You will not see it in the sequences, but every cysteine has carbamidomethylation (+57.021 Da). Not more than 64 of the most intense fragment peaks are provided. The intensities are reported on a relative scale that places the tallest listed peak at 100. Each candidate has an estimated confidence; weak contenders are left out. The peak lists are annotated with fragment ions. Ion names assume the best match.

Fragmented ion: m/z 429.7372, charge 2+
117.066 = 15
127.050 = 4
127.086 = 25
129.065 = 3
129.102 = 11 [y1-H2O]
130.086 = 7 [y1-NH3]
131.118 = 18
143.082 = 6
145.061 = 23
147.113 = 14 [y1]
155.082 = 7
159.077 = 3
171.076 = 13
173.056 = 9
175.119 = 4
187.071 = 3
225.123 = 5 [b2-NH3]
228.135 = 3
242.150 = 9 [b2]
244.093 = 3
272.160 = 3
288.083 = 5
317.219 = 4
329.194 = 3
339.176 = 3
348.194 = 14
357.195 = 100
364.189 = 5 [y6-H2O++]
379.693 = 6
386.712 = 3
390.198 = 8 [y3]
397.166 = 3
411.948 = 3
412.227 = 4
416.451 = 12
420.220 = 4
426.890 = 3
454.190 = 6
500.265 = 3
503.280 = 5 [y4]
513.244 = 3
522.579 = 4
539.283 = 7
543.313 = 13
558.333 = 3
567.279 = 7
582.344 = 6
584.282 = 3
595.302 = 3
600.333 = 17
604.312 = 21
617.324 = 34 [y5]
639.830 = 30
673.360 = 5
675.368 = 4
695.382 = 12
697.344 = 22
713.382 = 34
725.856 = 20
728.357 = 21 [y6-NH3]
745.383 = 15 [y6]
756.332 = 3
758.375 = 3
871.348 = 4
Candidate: LQNLNEK
Chance of being right: 98%
Next best: none found
Chemical formula: C36H63N11O13
Theoretical neutral mass: 857.4607 Da
Intensity explained: 20%
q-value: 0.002
Protein's organism: Rattus norvegicus
Observed mass: 857.460 Da

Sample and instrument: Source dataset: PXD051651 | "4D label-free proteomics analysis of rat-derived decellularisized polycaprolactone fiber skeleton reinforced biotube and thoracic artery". The biological material was derived from Rattus norvegicus. Experimental condition: material: decellularized polycaprolactone fiber reinforced biotube. Protein cleavage by trypsin. The mass spectrometer used was Orbitrap Fusion, with HCD as the fragmentation method.